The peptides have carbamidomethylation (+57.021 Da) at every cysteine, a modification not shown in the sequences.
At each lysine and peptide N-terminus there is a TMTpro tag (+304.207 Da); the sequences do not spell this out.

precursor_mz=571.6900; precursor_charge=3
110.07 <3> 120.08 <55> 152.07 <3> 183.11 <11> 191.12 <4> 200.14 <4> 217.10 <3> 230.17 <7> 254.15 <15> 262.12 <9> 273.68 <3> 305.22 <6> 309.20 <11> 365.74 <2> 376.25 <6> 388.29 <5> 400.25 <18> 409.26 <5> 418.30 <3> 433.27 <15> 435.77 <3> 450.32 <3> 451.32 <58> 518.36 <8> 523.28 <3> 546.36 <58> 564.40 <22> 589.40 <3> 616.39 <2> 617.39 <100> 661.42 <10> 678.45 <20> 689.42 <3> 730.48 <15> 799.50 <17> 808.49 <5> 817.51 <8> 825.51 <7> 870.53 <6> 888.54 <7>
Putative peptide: AGIAISAFNLK [99%]
Elemental formula: C67[13C]14H135N15[15N]4O20
Calculated mass: 1712.0482 Da
Share of listed intensity explained: 80%
Cleavages seen: 10 of 10
Source protein: FRAS1-related extracellular matrix protein 2 (FREM2, Q5SZK8)
Protein's organism: Homo sapiens
Residues the ladder does not order: none
Assignments:
b4: 617.39
y1: 451.32
b3: 546.36
immonium F: 120.08
y2: 564.40
y3: 678.45
b6-H2O: 799.50
b2: 433.27
b5: 730.48
y3-NH3: 661.42
internal FN: 262.12
b6: 817.51
a3: 518.36
y4: 825.51
b7: 888.54
intact tag: 305.22
b7-H2O: 870.53
b1: 376.25
y4-NH3: 808.49
a4: 589.40

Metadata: The biological source of the sample is Homo sapiens. Conditions of this sample: material: cells. The protease used was trypsin. Dissociation method: HCD.